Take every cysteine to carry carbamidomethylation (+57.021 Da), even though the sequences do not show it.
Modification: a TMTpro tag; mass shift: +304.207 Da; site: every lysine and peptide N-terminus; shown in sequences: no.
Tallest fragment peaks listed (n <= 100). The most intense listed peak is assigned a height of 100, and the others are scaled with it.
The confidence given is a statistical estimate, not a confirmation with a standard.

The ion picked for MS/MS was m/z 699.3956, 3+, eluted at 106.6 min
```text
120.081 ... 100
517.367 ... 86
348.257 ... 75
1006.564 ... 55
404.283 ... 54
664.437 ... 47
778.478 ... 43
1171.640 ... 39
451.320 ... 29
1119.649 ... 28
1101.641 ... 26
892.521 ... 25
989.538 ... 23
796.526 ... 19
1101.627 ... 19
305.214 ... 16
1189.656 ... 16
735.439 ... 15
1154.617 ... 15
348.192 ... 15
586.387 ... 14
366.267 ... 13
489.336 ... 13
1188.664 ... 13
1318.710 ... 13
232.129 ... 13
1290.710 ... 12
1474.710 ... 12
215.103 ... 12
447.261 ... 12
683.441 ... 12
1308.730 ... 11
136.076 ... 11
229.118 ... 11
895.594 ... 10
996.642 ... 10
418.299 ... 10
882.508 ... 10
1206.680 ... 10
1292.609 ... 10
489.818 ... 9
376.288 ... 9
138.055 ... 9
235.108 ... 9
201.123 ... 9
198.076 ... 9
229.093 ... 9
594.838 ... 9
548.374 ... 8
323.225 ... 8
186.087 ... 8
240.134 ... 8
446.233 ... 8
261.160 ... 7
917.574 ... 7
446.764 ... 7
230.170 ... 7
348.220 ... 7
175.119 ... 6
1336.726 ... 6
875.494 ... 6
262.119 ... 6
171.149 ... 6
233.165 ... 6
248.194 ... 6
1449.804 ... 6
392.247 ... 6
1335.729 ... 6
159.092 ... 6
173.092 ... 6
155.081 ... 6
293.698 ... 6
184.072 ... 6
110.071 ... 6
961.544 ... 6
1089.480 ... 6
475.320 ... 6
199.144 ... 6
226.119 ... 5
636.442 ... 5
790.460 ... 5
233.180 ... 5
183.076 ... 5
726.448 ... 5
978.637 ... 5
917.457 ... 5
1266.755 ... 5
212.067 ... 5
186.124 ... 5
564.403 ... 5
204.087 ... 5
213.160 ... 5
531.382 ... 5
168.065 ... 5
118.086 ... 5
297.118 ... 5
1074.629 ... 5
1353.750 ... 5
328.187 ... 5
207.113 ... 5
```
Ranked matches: {"VLFNNNLSFIVVEANV": 0.99}
Modifications: only the fixed ones
Error: +0.5 ppm
Matched intensity: 55%
Bond coverage: 11 of 15
From protein: Histamine N-methyltransferase (Hnmt, Q01984)
Marked peaks:
118.086  y1
232.129  y2
1318.710  y12
404.283  b1
517.367  b2
664.437  b3
778.478  b4
892.521  b5
1006.564  b6
1119.649  b7
1206.680  b8
1353.750  b9
215.103  y2-NH3
875.494  b5-NH3
989.538  b6-NH3
1101.641  b7-H2O
1188.664  b8-H2O
1189.656  b8-NH3
1335.729  b9-H2O
1336.726  b9-NH3
1449.804  b10-NH3
376.288  a1
636.442  a3
171.149  int VV-CO
186.087  int AN
199.144  int VV
201.123  int LS
207.113  int SF-CO
213.160  int IV
229.093  int NN
229.118  int VE
233.165  int LF-CO
235.108  int SF
261.160  int LF
262.119  int FN
328.187  int VVE
348.192  int LSF
447.261  int SFIV
120.081  Imm-F
305.214  intact tag

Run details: The sample was prepared from Rattus norvegicus. Recorded for this sample: material: hippocampus; time: aged (70 weeks old at start); tmt mix: ethanol gavage and water gavage rats; fraction: 16. The proteins had been digested by trypsin. Instrument for these spectra: Q Exactive HF.